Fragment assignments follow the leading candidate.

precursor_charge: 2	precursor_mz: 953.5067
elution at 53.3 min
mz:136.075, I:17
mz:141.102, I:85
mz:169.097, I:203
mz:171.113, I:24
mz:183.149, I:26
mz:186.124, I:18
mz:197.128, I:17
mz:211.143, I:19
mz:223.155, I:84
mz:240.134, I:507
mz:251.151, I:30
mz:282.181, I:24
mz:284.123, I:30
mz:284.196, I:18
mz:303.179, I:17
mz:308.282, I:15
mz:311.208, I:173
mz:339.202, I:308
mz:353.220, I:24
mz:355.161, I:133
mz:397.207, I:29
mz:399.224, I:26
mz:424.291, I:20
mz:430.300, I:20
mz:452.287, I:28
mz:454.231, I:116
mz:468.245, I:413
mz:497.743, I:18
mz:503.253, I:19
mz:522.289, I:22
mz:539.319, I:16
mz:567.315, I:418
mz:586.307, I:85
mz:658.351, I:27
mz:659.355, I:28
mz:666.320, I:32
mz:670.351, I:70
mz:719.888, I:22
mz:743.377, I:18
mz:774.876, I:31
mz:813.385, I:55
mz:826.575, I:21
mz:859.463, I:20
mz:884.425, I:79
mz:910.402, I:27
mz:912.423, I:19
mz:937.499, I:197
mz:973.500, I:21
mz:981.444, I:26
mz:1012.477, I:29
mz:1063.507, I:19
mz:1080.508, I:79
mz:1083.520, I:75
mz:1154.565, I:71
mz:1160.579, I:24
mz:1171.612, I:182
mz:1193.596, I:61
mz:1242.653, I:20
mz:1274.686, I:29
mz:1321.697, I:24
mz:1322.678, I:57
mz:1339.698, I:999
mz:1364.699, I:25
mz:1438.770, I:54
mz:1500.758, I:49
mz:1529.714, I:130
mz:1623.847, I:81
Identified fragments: y4 at 430.300; y7 +WNE at 859.463; y8 +N at 973.500; y10 +PT at 1171.612; y10 2+ at 586.307; y11 +A at 1242.653; y12 +P at 1339.698; y12 2+ at 670.351; y13 +V at 1438.770; y13 2+ at 719.888; b4 at 397.207; b5 +A at 468.245; b6 +V at 567.315; y10-NH3 at 1154.565; y12-H2O at 1321.697; y12-NH3 at 1322.678; b15-H2O at 1529.714; a6 at 539.319; int PA-CO at 141.102; int PA at 169.097; int AV at 171.113; int VP at 197.128; int PAA at 240.134; int DPA at 284.123; int AVL at 284.196; int PAAV at 339.202; int DPAA at 355.161
Possible peptides:
  LDPAAVPAPTNWNEAVLK (90%)
Elemental formula: C87H136N22O26
Theoretical neutral mass: 1904.9996 Da
Error: -0.4 ppm
Intensity explained: 70%
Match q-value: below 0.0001
Taxon: Caulobacter vibrioides
Order taken from the database: L1-A4, P9-T10, W12-E14, A15-K18

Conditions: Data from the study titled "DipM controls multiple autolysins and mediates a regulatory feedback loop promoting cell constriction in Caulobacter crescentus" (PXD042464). In terms of species, the sample is from Caulobacter vibrioides. The digest was prepared with trypsin. The peptide ions were fragmented by HCD; the mass spectrometer was Q Exactive Plus.